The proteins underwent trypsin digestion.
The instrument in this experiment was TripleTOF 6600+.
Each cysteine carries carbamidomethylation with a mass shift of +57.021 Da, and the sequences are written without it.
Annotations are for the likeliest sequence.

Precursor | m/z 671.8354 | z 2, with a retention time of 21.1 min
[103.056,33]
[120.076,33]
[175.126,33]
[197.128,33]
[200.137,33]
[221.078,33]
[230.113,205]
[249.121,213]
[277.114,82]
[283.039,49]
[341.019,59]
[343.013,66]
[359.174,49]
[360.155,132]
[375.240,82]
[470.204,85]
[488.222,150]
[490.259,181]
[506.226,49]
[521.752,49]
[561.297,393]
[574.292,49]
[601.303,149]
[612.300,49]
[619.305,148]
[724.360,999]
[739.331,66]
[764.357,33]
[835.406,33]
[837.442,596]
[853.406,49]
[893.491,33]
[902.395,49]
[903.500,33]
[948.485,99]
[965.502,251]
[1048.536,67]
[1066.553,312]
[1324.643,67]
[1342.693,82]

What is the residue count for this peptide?
Its length is 11 residues.

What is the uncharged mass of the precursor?
The neutral mass is 1341.656 Da, from (m/z − 1.00728) × 2.

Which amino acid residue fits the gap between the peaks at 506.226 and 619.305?
Delta = 113.079; match: leucine or isoleucine (L/I) (residue mass 113.084).

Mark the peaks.
230.11 = internal-TQ, 249.12 = a2, 277.11 = b2, 360.16 = b3-H2O, 375.24 = y3, 488.22 = b4-H2O, 490.26 = y4, 506.23 = b4, 561.30 = y5, 601.30 = b5-H2O, 619.31 = b5, 724.36 = y6, 764.36 = b6-H2O, 835.41 = b7-H2O, 837.44 = y7, 853.41 = b7, 948.49 = y8-NH3, 965.50 = y8, 1048.54 = y9-H2O, 1066.55 = y9

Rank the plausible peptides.
EFTQLYADTVR
ID confidence: high, 99%
Alternatives: none close

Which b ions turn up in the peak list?
b2, b4, b5 and b7.

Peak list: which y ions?
y3, y4, y5, y6, y7, y8 and y9.

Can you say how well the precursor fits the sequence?
The computed m/z is 671.8355; the error is therefore -0.2 ppm.